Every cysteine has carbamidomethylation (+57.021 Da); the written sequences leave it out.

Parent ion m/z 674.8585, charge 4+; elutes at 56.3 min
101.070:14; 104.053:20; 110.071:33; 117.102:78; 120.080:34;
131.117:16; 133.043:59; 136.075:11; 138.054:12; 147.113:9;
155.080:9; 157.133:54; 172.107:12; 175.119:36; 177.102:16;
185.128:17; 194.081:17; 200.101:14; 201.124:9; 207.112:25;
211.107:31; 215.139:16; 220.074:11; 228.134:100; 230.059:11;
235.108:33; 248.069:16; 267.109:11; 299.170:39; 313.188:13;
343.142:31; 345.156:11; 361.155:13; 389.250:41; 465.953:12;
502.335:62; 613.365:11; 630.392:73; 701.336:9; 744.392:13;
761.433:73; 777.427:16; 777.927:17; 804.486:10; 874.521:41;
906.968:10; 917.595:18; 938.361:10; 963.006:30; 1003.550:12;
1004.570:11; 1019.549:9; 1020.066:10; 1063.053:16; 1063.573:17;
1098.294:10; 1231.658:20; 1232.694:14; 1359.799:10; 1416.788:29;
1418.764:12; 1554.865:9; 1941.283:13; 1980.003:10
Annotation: 175.119 y1 +R, 389.250 y3 +LT, 502.335 y4 +I, 630.392 y5 +Q, 761.433 y6 +M, 874.521 y7 +I, 1003.550 y8 +E, 1231.658 y10 +DL, 1416.788 y12 +GK, 777.427 y13++ +H, 963.006 y16++ +LEE, 1019.549 y17++ +I, 1063.053 y18++ +S, 228.134 b2 +VQ, 299.170 b3 +A, 613.365 y5-NH3, 211.107 b2-NH3, 157.133 AL-CO internal, 172.107 QA-CO internal, 185.128 AL internal, 200.101 QA internal, 201.124 SI internal, 215.139 LT internal, 220.074 CS-CO internal, 230.059 CS-H2O internal, 248.069 CS internal, 267.109 EH internal, 313.188 QAL internal, 343.142 LCS-H2O internal, 345.156 ALC internal, 361.155 LCS internal, 101.070 Q immonium, 104.053 M immonium, 110.071 H immonium, 133.043 C(cam) immonium, 777.927 y13++ iso1
Peptide matches:
#1 VQALCSILEEHGKDLEIMQILTR, probability 0.99
Formula: C116H198N32O37S2; Theoretical neutral mass: 2695.4037 Da; Error: +0.4 ppm; Bond coverage: 15 of 22; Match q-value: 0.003; Protein match: Caspase-7 (CASP7, P55210); Position in protein: 242-264; Protein's organism: Homo sapiens; Neutral mass: 2695.405 Da; Order taken from the database: V1-Q2, L4-C5, L8-E10, G12-K13, D14-L15, L21-T22

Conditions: Sample: Homo sapiens. Proteins were cut into peptides with trypsin. Spectra were acquired by HCD fragmentation; the instrument was LTQ Orbitrap Velos.